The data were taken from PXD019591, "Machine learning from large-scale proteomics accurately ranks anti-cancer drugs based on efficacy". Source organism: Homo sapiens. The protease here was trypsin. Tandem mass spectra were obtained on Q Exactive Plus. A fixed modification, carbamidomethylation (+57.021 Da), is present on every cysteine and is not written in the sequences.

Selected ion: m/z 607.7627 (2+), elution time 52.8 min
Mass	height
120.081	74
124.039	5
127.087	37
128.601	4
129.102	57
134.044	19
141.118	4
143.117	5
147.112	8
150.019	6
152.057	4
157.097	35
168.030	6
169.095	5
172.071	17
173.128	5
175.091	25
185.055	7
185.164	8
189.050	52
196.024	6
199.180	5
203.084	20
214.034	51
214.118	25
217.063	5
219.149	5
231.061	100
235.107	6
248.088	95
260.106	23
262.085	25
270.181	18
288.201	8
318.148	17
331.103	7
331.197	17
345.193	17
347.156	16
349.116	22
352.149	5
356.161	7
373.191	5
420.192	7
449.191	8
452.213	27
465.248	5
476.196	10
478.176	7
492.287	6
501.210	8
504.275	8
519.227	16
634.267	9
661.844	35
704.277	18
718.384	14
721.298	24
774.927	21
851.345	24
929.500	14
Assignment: AMGIM(+15.99)NSFVND, probability 99%
Modified residues: oxidation on M5
Mass error: +0.1 ppm
Backbone bonds with an ion: 8 of 10
Precursor neutral mass: 1213.511 Da
Termini: one end was not made by the enzyme
Stretches of unproven order: A1-M2, M5-N6
Interpreted peaks:
120.081 → Imm-F
134.044 → y1
175.091 → a2
203.084 → b2
231.061 → y2-NH3
248.088 → y2
260.106 → b3
318.148 → internal GIM(+15.99)
331.103 → internal M(+15.99)NS-H2O
345.193 → a4
347.156 → y3
349.116 → internal M(+15.99)NS
373.191 → b4
449.191 → internal MGIM(+15.99)
634.267 → b6
704.277 → b7-NH3
721.298 → b7
851.345 → b8-NH3